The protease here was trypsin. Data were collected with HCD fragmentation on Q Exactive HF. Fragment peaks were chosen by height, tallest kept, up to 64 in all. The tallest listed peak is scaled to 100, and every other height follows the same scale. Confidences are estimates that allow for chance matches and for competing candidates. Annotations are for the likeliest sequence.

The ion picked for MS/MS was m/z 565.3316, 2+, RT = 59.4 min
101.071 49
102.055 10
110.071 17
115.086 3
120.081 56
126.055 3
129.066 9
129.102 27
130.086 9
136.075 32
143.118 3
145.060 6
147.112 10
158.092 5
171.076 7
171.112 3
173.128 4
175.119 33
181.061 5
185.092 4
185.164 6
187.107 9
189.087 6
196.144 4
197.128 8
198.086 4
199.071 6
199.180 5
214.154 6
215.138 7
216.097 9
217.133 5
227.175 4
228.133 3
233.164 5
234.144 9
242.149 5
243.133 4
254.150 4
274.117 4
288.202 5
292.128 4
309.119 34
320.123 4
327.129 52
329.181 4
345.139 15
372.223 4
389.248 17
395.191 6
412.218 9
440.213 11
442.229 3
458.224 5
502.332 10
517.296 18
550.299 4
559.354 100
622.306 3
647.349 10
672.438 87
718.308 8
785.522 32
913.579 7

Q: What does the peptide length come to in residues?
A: Peptide length = 10 residues.

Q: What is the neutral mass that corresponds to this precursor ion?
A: 1128.649 Da, from (m/z − 1.00728) × 2.

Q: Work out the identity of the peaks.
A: {"175.119": "y1", "288.202": "y2", "389.248": "y3", "502.332": "y4", "559.354": "y5", "672.438": "y6", "785.522": "y7", "913.579": "y8", "345.139": "b3", "458.224": "b4", "158.092": "y1-NH3", "372.223": "y3-NH3", "199.071": "b2-H2O", "327.129": "b3-H2O", "440.213": "b4-H2O", "102.055": "a1", "189.087": "a2", "143.118": "internal LG-CO", "171.112": "internal LG", "197.128": "internal IT-H2O", "198.086": "internal SQ-H2O", "199.180": "internal IL-CO", "214.154": "internal QI-CO", "215.138": "internal IT", "216.097": "internal SQ", "227.175": "internal IL", "242.149": "internal QI", "329.181": "internal SQI", "101.071": "immonium Q"}

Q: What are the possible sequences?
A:
  ESQILGITLR - 99%

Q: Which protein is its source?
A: Coiled-coil domain-containing protein 14 (Ccdc14, Q8K2J4), residues 604 to 613.